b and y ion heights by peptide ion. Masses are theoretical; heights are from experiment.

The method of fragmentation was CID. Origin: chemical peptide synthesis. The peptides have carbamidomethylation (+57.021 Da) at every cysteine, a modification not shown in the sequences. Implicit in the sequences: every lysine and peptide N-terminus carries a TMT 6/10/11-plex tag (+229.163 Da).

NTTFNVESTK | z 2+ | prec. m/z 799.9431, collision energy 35
[
- 344.213 (26) = b1
- 376.276 (33) = y1
- 445.261 (21) = b2
- 477.323 (23) = y2
- 546.308 (34) = b3
- 564.355 (93) = y3
- 693.377 (100) = b4
- 792.466 (54) = y5
- 807.420 (42) = b5
- 906.488 (96) = b6
- 1035.531 (70) = b7
- 1053.578 (47) = y7
- 1122.563 (16) = b8
- 1154.625 (34) = y8
- 1223.611 (9) = b9
- 1255.673 (27) = y9
]

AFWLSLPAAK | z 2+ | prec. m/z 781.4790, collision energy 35
[
- 301.207 (7) = b1
- 376.276 (8) = y1
- 447.313 (11) = y2
- 448.276 (15) = b2
- 518.350 (3) = y3
- 615.403 (100) = y4
- 634.355 (28) = b3
- 728.487 (16) = y5
- 747.439 (30) = b4
- 815.519 (40) = y6
- 834.471 (32) = b5
- 928.603 (26) = y7
- 947.555 (33) = b6
- 1114.682 (16) = y8
- 1115.645 (6) = b8
- 1186.682 (4) = b9
- 1261.751 (10) = y9
]

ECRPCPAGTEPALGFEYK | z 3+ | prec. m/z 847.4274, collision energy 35
[
- 359.213 (4) = b1
- 376.276 (11) = y1
- 466.718 (2) = b5(2+)
- 493.281 (1) = y6(2+)
- 515.244 (2) = b6(2+)
- 519.243 (1) = b2
- 539.339 (16) = y2
- 550.763 (3) = b7(2+)
- 577.326 (4) = y8(2+)
- 579.273 (3) = b8(2+)
- 629.797 (5) = b9(2+)
- 668.382 (13) = y3
- 675.345 (4) = b3
- 692.372 (3) = y10(2+)
- 694.318 (43) = b10(2+)
- 720.882 (1) = y11(2+)
- 742.845 (6) = b11(2+)
- 772.397 (4) = b4
- 778.363 (12) = b12(2+)
- 804.927 (5) = y13(2+)
- 815.450 (100) = y4
- 834.905 (14) = b13(2+)
- 863.416 (10) = b14(2+)
- 872.472 (26) = y5
- 932.428 (2) = b5
- 933.469 (2) = y15(2+)
- 936.950 (4) = b15(2+)
- 985.556 (9) = y6
- 1001.472 (16) = b16(2+)
- 1011.519 (2) = y16(2+)
- 1029.481 (1) = b6
- 1056.593 (3) = y7
- 1083.003 (7) = b17(2+)
- 1091.535 (6) = y17(2+)
- 1100.518 (2) = b7
- 1153.646 (21) = y8
- 1157.539 (2) = b8
- 1258.587 (1) = b9
- 1282.688 (1) = y9
- 1387.630 (7) = b10
- 1440.757 (1) = y11
- 1555.719 (1) = b12
]

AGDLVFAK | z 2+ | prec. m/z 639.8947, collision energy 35
[
- 301.207 (6) = b1
- 358.229 (4) = b2
- 376.276 (18) = y1
- 447.313 (18) = y2
- 473.256 (100) = b3
- 586.340 (21) = b4
- 594.381 (40) = y3
- 685.408 (27) = b5
- 693.450 (16) = y4
- 806.534 (79) = y5
- 832.477 (16) = b6
- 903.514 (11) = b7
- 921.561 (5) = y6
- 978.582 (11) = y7
]

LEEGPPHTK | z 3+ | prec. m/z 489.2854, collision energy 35
[
- 307.695 (5) = y3(2+)
- 343.254 (4) = b1
- 356.221 (8) = y4(2+)
- 376.276 (20) = y1
- 404.748 (23) = y5(2+)
- 433.258 (100) = y6(2+)
- 472.297 (31) = b2
- 477.323 (75) = y2
- 495.266 (2) = b7(2+)
- 497.780 (3) = y7(2+)
- 545.790 (10) = b8(2+)
- 562.301 (2) = y8(2+)
- 601.339 (79) = b3
- 614.382 (24) = y3
- 658.361 (61) = b4
- 711.435 (30) = y4
- 755.414 (8) = b5
- 852.466 (2) = b6
]

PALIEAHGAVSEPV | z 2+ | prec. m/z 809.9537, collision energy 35
[
- 481.287 (6) = b7(2+)
- 509.798 (16) = b8(2+)
- 511.344 (3) = b3
- 545.316 (36) = b9(2+)
- 594.851 (56) = b10(2+)
- 624.428 (4) = b4
- 638.367 (10) = b11(2+)
- 646.846 (1) = y13(2+)
- 658.341 (1) = y7
- 702.888 (100) = b12(2+)
- 751.414 (11) = b13(2+)
- 753.471 (10) = b5
- 795.400 (2) = y8
- 824.508 (8) = b6
- 866.437 (2) = y9
- 961.567 (8) = b7
- 1018.588 (2) = b8
- 1089.625 (4) = b9
- 1188.694 (4) = b10
- 1275.726 (1) = b11
- 1404.768 (6) = b12
]

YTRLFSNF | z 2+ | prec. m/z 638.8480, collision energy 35
[
- 280.129 (7) = y2
- 367.161 (4) = y3
- 382.237 (6) = b4(2+)
- 392.211 (1) = y6(2+)
- 393.234 (22) = b1
- 455.771 (18) = b5(2+)
- 494.281 (10) = b2
- 499.287 (42) = b6(2+)
- 514.230 (2) = y4
- 556.309 (100) = b7(2+)
- 627.314 (2) = y5
- 650.382 (8) = b3
- 763.466 (5) = b4
- 783.415 (9) = y6
- 884.462 (35) = y7
- 910.535 (11) = b5
- 997.567 (8) = b6
- 1111.610 (5) = b7
]

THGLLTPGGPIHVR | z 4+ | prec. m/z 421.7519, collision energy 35
[
- 175.119 (12) = y1
- 206.127 (11) = y3(2+)
- 234.642 (27) = b2(2+)
- 263.153 (44) = b3(2+)
- 274.187 (21) = y2
- 278.164 (36) = y8(3+)
- 311.195 (31) = y5(2+)
- 311.847 (22) = y9(3+)
- 319.695 (100) = b4(2+)
- 331.218 (3) = b1
- 339.706 (48) = y6(2+)
- 349.542 (2) = y10(3+)
- 368.217 (36) = y7(2+)
- 376.237 (66) = b5(2+)
- 387.236 (4) = y11(3+)
- 406.244 (6) = y12(3+)
- 411.246 (78) = y3
- 416.743 (16) = y8(2+)
- 426.761 (19) = b6(2+)
- 451.930 (1) = y13(3+)
- 467.267 (78) = y9(2+)
- 468.277 (37) = b2
- 470.940 (7) = b12(3+)
- 475.287 (1) = b7(2+)
- 503.798 (17) = b8(2+)
- 523.809 (38) = y10(2+)
- 524.330 (36) = y4
- 525.298 (42) = b3
- 532.309 (91) = b9(2+)
- 580.351 (8) = y11(2+)
- 608.862 (12) = y12(2+)
- 621.383 (20) = y5
- 637.377 (6) = b11(2+)
- 638.382 (28) = b4
- 678.405 (18) = y6
- 735.426 (25) = y7
- 751.466 (7) = b5
- 832.479 (11) = y8
- 852.514 (9) = b6
]

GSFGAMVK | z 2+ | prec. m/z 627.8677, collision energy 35
[
- 287.192 (15) = b1
- 374.224 (29) = b2
- 376.276 (100) = y1
- 475.344 (63) = y2
- 521.292 (34) = b3
- 578.314 (56) = b4
- 606.385 (65) = y3
- 649.351 (52) = b5
- 677.422 (26) = y4
- 734.443 (65) = y5
- 780.391 (78) = b6
- 879.460 (70) = b7
- 881.512 (41) = y6
- 968.544 (24) = y7
]

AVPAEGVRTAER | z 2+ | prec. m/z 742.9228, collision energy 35
[
- 301.207 (45) = b1
- 375.199 (2) = y3
- 394.722 (2) = y7(2+)
- 400.276 (81) = b2
- 459.244 (2) = y8(2+)
- 476.246 (11) = y4
- 505.303 (8) = b8(2+)
- 543.289 (19) = y10(2+)
- 555.827 (4) = b9(2+)
- 568.366 (9) = b4
- 591.346 (11) = b10(2+)
- 592.823 (11) = y11(2+)
- 632.347 (17) = y5
- 655.867 (100) = b11(2+)
- 697.408 (64) = b5
- 754.430 (6) = b6
- 788.437 (43) = y7
- 853.498 (8) = b7
- 1009.599 (8) = b8
- 1085.570 (45) = y10
- 1110.647 (2) = b9
- 1181.684 (4) = b10
- 1184.638 (6) = y11
- 1310.727 (60) = b11
]

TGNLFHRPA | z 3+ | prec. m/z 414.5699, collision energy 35
[
- 187.108 (4) = y2
- 240.638 (26) = y4(2+)
- 314.172 (24) = y5(2+)
- 343.209 (15) = y3
- 370.714 (4) = y6(2+)
- 388.239 (2) = b2
- 450.250 (8) = b6(2+)
- 480.268 (100) = y4
- 502.282 (43) = b3
- 528.301 (18) = b7(2+)
- 615.366 (63) = b4
- 627.336 (22) = y5
- 762.435 (11) = b5
]

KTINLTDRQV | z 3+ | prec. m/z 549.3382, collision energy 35
[
- 294.218 (11) = b1(2+)
- 344.742 (26) = b2(2+)
- 401.284 (33) = b3(2+)
- 402.246 (56) = y3
- 458.305 (37) = b4(2+)
- 514.847 (22) = b5(2+)
- 565.371 (19) = b6(2+)
- 587.428 (7) = b1
- 618.321 (11) = y5
- 622.884 (100) = b7(2+)
- 700.935 (19) = b8(2+)
- 731.405 (11) = y6
- 845.448 (30) = y7
- 958.532 (4) = y8
- 1059.579 (7) = y9
]

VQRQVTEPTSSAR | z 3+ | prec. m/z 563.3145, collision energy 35
[
- 175.119 (6) = y1
- 246.156 (1) = y2
- 307.203 (18) = b3(2+)
- 309.664 (7) = y6(2+)
- 329.239 (6) = b1
- 333.188 (3) = y3
- 371.232 (8) = b4(2+)
- 420.220 (11) = y4
- 424.709 (1) = y8(2+)
- 457.297 (11) = b2
- 471.290 (10) = b6(2+)
- 474.243 (6) = y9(2+)
- 521.268 (23) = y5
- 535.811 (100) = b7(2+)
- 538.273 (6) = y10(2+)
- 584.338 (3) = b8(2+)
- 613.398 (6) = b3
- 616.323 (2) = y11(2+)
- 618.321 (76) = y6
- 634.862 (10) = b9(2+)
- 678.378 (13) = b10(2+)
- 680.352 (9) = y12(2+)
- 721.894 (27) = b11(2+)
- 747.363 (8) = y7
- 757.412 (29) = b12(2+)
- 840.525 (2) = b5
- 848.411 (13) = y8
- 947.479 (5) = y9
- 1070.616 (2) = b7
- 1075.538 (5) = y10
]